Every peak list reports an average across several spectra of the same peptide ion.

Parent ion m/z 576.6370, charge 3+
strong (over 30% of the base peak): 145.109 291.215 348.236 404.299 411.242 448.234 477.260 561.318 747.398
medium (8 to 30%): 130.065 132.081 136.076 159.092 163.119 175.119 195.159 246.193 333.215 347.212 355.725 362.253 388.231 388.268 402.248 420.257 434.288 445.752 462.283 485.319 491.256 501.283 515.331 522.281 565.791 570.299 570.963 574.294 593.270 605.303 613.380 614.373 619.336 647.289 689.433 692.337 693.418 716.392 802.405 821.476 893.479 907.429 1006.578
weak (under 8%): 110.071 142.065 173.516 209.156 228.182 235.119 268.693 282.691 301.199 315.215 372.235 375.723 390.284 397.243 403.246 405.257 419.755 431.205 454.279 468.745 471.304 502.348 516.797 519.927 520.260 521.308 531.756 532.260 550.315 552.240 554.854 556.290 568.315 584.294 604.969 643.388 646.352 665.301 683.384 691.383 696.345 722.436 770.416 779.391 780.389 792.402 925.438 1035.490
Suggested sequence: [+144.1021]-K[+144.1021]FEQC[+57.0215]WIC[+57.0215]LR
How sure: 99%
Not ruled out: n/a
Mods: an iTRAQ 4-plex tag on the N-terminus, an iTRAQ 4-plex tag on K1, carbamidomethylation on C5 and carbamidomethylation on C8; Elemental formula: C72[13C]6H122N20[15N]2O18S2; Theoretical neutral mass: 1726.8891 Da; Matched intensity: 27%; Bonds covered: 8 of 9; Order taken from the database: C8-L9
Fragment matches:
whole tag: 145.11
imm. W: 159.09
y1+: 175.12
b1++: 209.16
b2++: 282.69
b3++: 347.21
b4++: 411.24
y3-NH3+: 431.21
y3+: 448.23
b5++: 491.26
y4+: 561.32
p-NH3+++: 570.96
b6++: 584.29
b3+: 693.42
y5+: 747.40
b4+: 821.48
y6+: 907.43
y7+: 1035.49

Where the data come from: Origin (species): Plasmodium falciparum. Precursor fragmentation: HCD.